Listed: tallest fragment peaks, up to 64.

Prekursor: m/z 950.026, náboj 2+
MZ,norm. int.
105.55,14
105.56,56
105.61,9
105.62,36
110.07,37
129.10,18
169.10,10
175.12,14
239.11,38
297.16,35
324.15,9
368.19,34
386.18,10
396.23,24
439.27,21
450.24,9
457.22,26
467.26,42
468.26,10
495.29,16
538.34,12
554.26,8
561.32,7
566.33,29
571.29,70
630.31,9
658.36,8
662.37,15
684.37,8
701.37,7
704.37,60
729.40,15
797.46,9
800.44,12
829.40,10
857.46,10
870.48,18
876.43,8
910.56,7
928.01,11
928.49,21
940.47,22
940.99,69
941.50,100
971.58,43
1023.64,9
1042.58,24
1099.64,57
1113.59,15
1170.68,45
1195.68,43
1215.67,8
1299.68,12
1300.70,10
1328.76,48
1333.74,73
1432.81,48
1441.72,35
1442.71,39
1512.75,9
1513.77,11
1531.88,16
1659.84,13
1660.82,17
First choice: REVADIILLGDANTVGSR
ID confidence: 90%
Also possible: n/a
Modifications: none | Formula: C80H139N25O28 | Calculated mass: 1898.0221 Da | Explained intensity: 26% | Bonds covered: 6 of 17 | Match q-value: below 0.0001 | Species: Nitratidesulfovibrio vulgaris | Precursor neutral mass: 1898.037 Da
Peaks accounted for: y1 (175.12), b3-17 (368.19), b5-17 (554.26), b5 (571.29), b6 (684.37), y7 (704.37), b7 (797.46), y9 (876.43), precursor-17^2 (941.50), b9 (1023.64), b11 (1195.68), y12 (1215.67), y13 (1328.76)

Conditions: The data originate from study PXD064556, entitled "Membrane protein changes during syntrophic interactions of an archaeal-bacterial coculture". Species listed for the study: Nitratidesulfovibrio vulgaris str. Hildenborough and Methanococcus maripaludis S2. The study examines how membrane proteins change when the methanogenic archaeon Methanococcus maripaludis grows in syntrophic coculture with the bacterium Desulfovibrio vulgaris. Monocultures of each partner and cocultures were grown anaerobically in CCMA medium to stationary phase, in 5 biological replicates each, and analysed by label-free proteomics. Recorded for this sample: material: whole cells; medium: CCMA medium, anaerobic, 37 °C; time: stationary phase. Digestion of the proteins employed trypsin. Tandem mass spectra were obtained on Orbitrap Exploris 480 by means of HCD fragmentation.